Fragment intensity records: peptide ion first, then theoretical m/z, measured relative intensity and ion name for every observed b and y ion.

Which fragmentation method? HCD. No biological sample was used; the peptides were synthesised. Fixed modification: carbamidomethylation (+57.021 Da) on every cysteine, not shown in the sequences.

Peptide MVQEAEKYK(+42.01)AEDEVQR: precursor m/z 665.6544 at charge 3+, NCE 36
175.119	30	y1
231.116	28	b2
303.178	14	y2
359.175	10	b3
402.246	21	y3
488.217	2	b4
531.289	54	y4
590.286	2	y9(2+)
646.315	46	y5
654.333	24	y10(2+)
688.297	2	b6
718.854	7	y11(2+)
754.373	15	y12(2+)
775.358	51	y6
818.894	10	y13(2+)
846.395	100	y7
882.924	7	y14(2+)
932.458	2	y15(2+)
1016.501	72	y8
1179.564	78	y9
1307.659	17	y10
1436.702	5	y11
1507.739	5	y12

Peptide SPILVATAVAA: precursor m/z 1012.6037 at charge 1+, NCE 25
298.176	10	b3
411.260	25	b4
510.329	49	b5
581.366	53	b6
682.413	36	b7
753.451	74	b8
852.519	100	b9
923.556	43	b10

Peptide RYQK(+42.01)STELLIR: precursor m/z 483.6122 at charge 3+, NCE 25
175.119	15	y1
201.147	2	y3(2+)
257.689	4	y4(2+)
288.203	30	y2
309.672	72	b4(2+)
320.172	4	b2
353.188	22	b5(2+)
372.734	9	y6(2+)
401.287	67	y3
403.711	4	b6(2+)
448.230	30	b3
468.233	7	b7(2+)
501.303	6	y8(2+)
514.371	100	y4
524.775	5	b8(2+)
618.336	65	b4
643.414	89	y5
705.368	30	b5
744.461	60	y6
806.416	17	b6
831.493	32	y7
935.458	31	b7
1001.599	2	y8
1048.542	7	b8

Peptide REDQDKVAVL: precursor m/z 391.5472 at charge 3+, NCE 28
132.102	100	y1
231.170	4	y2
286.151	5	b2
386.683	6	b6(2+)
401.178	26	b3
436.217	32	b7(2+)
471.736	65	b8(2+)
529.237	14	b4
644.263	52	b5
772.358	30	b6
871.427	14	b7
942.464	8	b8

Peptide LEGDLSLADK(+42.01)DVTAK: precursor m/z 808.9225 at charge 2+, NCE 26
147.113	8	y1
218.150	9	y2
243.134	35	b2
300.155	8	b3
319.198	24	y3
415.182	31	b4
418.266	10	y4
528.266	15	b5
533.293	10	y5
615.298	10	b6
687.859	6	y13(2+)
703.398	17	y6
728.383	6	b7
799.420	7	b8
818.425	43	y7
889.463	90	y8
914.447	2	b9
1002.547	59	y9
1089.579	100	y10
1199.579	2	b11
1202.663	24	y11
1317.690	8	y12
1374.711	43	y13
1399.695	2	b13
1503.754	2	y14